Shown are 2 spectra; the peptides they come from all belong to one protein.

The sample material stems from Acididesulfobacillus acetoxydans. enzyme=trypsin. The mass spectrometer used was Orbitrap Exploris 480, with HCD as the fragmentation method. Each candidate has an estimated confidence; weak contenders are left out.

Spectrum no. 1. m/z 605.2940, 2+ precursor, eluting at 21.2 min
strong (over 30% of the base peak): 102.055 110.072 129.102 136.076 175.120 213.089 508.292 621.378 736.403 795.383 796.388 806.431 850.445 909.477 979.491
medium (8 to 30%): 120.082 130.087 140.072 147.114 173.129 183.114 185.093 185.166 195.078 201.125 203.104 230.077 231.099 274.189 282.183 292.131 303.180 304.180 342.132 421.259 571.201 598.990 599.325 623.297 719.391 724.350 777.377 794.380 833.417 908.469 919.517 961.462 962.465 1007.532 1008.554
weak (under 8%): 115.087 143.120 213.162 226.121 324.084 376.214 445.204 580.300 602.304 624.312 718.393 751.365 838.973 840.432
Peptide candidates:
1) ETENDLSFVR - 99%
Fragment annotation:
508.292,y4
621.378,y5
850.445,y7
175.120,y1
102.055,a1
979.491,y8
736.403,y6
213.089,b2-H2O
203.104,a2
421.259,y3
120.082,immonium F
571.201,b5-H2O
231.099,b2
274.189,y2
201.125,internal LS
183.114,internal LS-H2O
833.417,y7-NH3
173.129,internal LS-CO
342.132,b3-H2O
962.465,y8-NH3
230.077,internal ND
718.393,y6-H2O

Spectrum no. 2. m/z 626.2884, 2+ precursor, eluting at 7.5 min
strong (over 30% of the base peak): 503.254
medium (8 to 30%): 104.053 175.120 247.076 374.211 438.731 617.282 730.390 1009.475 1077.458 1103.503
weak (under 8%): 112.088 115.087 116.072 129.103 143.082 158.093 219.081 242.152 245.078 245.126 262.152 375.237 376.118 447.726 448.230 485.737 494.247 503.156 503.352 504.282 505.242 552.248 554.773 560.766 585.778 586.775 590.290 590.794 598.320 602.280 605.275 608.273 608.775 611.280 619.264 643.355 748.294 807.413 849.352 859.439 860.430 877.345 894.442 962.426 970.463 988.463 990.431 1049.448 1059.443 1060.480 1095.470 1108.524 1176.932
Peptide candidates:
1) MDEESRELSR - 99%
Fragment annotation:
503.254,y8²⁺
617.282,parent-H2O²⁺
374.211,y6²⁺
175.120,y1
438.731,y7²⁺
104.053,immonium M
1103.503,y9-NH3
730.390,y6-NH3
247.076,b2
1077.458,b9
859.439,y7-NH3
988.463,y8-NH3
504.282,y4
375.237,y3
990.431,b8
877.345,b7
560.766,y9²⁺
494.247,y8-H2O²⁺
112.088,immonium R-NH3
262.152,y2
1059.443,b9-H2O
552.248,y9-NH3²⁺
748.294,b6
245.078,internal DE
219.081,a2
376.118,b3
245.126,y2-NH3
643.355,y5-NH3
158.093,y1-NH3
962.426,a8

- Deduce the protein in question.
  Sporulation stage V, protein R (DEACI_1902, A0A8S0W329).

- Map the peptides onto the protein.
  MDEESRELSR (1-10), ETENDLSFVR (321-330).

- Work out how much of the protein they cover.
  The covered part amounts to 20 of 456 residues (4%).